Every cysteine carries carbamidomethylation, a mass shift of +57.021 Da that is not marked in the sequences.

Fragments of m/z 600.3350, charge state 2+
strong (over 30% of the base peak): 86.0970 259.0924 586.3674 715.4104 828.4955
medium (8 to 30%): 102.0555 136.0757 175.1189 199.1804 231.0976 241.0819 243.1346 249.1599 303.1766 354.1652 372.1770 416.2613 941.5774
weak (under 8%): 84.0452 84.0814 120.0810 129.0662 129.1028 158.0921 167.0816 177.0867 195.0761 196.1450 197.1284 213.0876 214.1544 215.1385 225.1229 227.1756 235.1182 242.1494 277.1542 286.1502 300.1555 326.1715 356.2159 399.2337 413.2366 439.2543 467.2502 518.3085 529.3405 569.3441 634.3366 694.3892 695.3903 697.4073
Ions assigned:
* 175.1189 = y1 +R
* 303.1766 = y2 +Q
* 416.2613 = y3 +I
* 529.3405 = y4 +L
* 586.3674 = y5 +G
* 715.4104 = y6 +E
* 828.4955 = y7 +L
* 941.5774 = y8 +L
* 259.0924 = b2 +EE
* 372.1770 = b3 +L
* 158.0921 = y1-NH3
* 286.1502 = y2-NH3
* 399.2337 = y3-NH3
* 569.3441 = y5-NH3
* 241.0819 = b2-H2O
* 354.1652 = b3-H2O
* 467.2502 = b4-H2O
* 102.0555 = a1
* 231.0976 = a2
* 199.1804 = internal LL-CO
* 214.1544 = internal IQ-CO
* 215.1385 = internal EL-CO
* 225.1229 = internal EL-H2O
* 227.1756 = internal LL
* 242.1494 = internal IQ
* 243.1346 = internal EL
* 300.1555 = internal LEG
* 356.2159 = internal ELL
* 413.2366 = internal LLEG
* 84.0452 = immonium E-H2O
* 86.0970 = immonium L/I
Best match: EELLEGLIQR
Estimated confidence: near certain, 99%
Modifications: none
Monoisotopic mass: 1198.6558 Da
Intensity explained: 83%
Backbone bonds with an ion: 8 of 9
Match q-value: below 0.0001
Protein match: DNA gyrase subunit A (gyrA, A0ACD4B600)
Protein positions: 214-223
Residues the ladder does not order: none

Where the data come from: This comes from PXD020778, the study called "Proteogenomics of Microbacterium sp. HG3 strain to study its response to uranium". The sample analysed here came from Microbacterium sp. Sample conditions: strain: HG3. Peptides were produced with trypsin as the protease. Spectra from Q Exactive HF.